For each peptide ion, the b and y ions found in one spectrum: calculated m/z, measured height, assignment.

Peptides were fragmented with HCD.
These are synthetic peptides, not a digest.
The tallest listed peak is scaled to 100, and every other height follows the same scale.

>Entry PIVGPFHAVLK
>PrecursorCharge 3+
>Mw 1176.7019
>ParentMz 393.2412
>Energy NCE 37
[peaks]
[147.113] 100 = y1; [211.144] 77 = b2; [260.197] 66 = y2; [284.184] 15 = y5(2+); [310.213] 9 = b3; [357.719] 7 = y6(2+); [359.265] 25 = y3; [367.234] 30 = b4; [374.711] 40 = b7(2+); [406.245] 32 = y7(2+);
[410.229] 8 = b8(2+); [430.302] 51 = y4; [434.756] 44 = y8(2+); [464.287] 3 = b5; [567.361] 60 = y5; [611.355] 28 = b6; [714.430] 40 = y6; [811.482] 13 = y7; [868.504] 32 = y8; [967.572] 7 = y9
//

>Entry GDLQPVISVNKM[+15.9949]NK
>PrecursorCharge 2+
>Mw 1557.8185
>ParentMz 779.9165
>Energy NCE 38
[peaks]
[147.113] 6 = y1; [173.056] 17 = b2; [261.156] 14 = y2; [286.140] 100 = b3; [408.191] 36 = y3; [414.198] 6 = b4; [418.718] 4 = y7(2+); [475.260] 13 = y8(2+); [511.251] 6 = b5; [524.795] 5 = y9(2+);
[536.286] 26 = y4; [573.321] 19 = y10(2+); [650.329] 37 = y5; [723.404] 2 = b7; [749.397] 18 = y6; [836.429] 57 = y7; [949.514] 36 = y8; [1048.582] 11 = y9; [1145.635] 55 = y10
//

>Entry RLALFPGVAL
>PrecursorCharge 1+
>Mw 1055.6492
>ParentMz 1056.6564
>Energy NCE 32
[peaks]
[270.192] 11 = b2; [341.230] 16 = b3; [454.314] 27 = b4; [456.282] 100 = y5; [601.382] 80 = b5; [603.350] 25 = y6; [755.456] 13 = b7; [854.525] 22 = b8; [925.562] 51 = b9
//